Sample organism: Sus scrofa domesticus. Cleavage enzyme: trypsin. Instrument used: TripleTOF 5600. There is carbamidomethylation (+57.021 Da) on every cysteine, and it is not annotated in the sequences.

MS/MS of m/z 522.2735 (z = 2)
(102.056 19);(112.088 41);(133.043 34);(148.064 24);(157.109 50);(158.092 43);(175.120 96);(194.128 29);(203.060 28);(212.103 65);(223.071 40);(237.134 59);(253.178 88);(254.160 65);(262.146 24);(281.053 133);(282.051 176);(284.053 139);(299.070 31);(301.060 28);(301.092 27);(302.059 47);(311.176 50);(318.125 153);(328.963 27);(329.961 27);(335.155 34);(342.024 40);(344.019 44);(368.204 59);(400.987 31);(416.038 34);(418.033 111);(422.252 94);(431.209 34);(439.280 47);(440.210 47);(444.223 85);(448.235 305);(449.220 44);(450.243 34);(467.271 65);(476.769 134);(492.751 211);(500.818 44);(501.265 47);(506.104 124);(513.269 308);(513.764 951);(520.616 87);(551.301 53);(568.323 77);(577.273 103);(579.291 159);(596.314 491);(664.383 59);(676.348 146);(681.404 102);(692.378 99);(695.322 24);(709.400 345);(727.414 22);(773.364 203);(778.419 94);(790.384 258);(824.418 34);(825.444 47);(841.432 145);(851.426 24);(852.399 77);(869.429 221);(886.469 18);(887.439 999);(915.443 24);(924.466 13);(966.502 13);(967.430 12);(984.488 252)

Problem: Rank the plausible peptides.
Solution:
1. RPNVELCR (high)

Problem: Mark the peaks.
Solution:
ion	m/z
y1 +R	175.120
y2 +C	335.155
y3 +L	448.235
y4 +E	577.273
y5 +V	676.348
y6 +N	790.384
y7 +P	887.439
y7^2+	444.223
b2 +RP	254.160
b3 +N	368.204
b4 +V	467.271
b5 +E	596.314
b6 +L	709.400
b7 +C	869.429
y1-18	157.109
y1-17	158.092
y2-17	318.125
y3-17	431.209
y6-17	773.364
b2-17	237.134
b4-17	450.243
b5-17	579.291
b6-17	692.378
b7-18	851.426
b7-17	852.399
a4	439.280
a5	568.323
a6	681.404
a7	841.432
precursor-18^2+	513.269
precursor-17^2+	513.764
internal PN	212.103
immonium E	102.056
immonium R-17	112.088
immonium C(cam)	133.043

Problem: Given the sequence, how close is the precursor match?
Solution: The m/z calculates to 522.2744, so the error is -1.7 ppm.

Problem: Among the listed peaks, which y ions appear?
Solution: y1, y2, y3, y4, y5, y6 and y7.

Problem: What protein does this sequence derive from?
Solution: Tektin (TEKT5, A0A8D0SDI5), residues 402 to 409 (not unique: other genes encoding it, 5).